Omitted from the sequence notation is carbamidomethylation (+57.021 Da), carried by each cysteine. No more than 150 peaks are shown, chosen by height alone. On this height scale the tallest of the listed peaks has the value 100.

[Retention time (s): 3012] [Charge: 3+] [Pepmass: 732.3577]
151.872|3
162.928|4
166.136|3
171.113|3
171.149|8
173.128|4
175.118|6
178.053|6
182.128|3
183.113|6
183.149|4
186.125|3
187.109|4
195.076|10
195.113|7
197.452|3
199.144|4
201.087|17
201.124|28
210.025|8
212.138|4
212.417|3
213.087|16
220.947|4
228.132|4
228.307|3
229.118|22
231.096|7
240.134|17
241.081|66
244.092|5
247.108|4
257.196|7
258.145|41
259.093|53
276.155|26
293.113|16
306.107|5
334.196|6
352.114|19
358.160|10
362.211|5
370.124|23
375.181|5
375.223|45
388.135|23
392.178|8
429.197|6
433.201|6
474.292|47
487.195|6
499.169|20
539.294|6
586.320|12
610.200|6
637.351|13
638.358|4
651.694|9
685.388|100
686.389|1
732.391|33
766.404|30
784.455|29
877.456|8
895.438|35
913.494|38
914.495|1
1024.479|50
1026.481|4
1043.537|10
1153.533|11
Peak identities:
y2 276.16
y3 375.22
y4 474.29
y5 637.35
y6 766.40
y7 895.44
y8 1024.48
y9 1153.53
b2 257.20
b5 586.32
b6 685.39
b7 784.46
b8 913.49
y2-18 258.15
b6-18(2+) 334.20
VV-28 internal 171.15
VV internal 199.14
AE internal 201.09
EV-28 internal 201.12
EV internal 229.12
EE-28 internal 231.10
EE-18 internal 241.08
EE internal 259.09
EY internal 293.11
EEV internal 358.16
EEE-18 internal 370.12
EEE internal 388.14
EYV internal 392.18
AEEV internal 429.20
y5 13C 638.36
b6 13C 686.39
b8 13C 914.50
Proposed sequence: KKAEEVVEEEEEEYVVEK, firm, 99%
Calculated mass: 2194.0529 Da; Backbone bonds with an ion: 13 of 17; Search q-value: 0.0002; Neutral mass: 2194.051 Da; Order not fixed by the main ion series: A3-E5, E17-K18

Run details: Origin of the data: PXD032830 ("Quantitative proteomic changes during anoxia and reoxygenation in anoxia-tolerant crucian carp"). The study asks how the proteome of the anoxia-tolerant crucian carp responds to anoxia and reoxygenation. Brain, heart and liver from fish kept in normoxia, five days of anoxia, or five days of anoxia plus one day of reoxygenation (six fish per group) were analysed by label-free proteomics. The sample: organism: Carassius carassius. Digestion protease: trypsin. Instrument for these spectra: Q Exactive.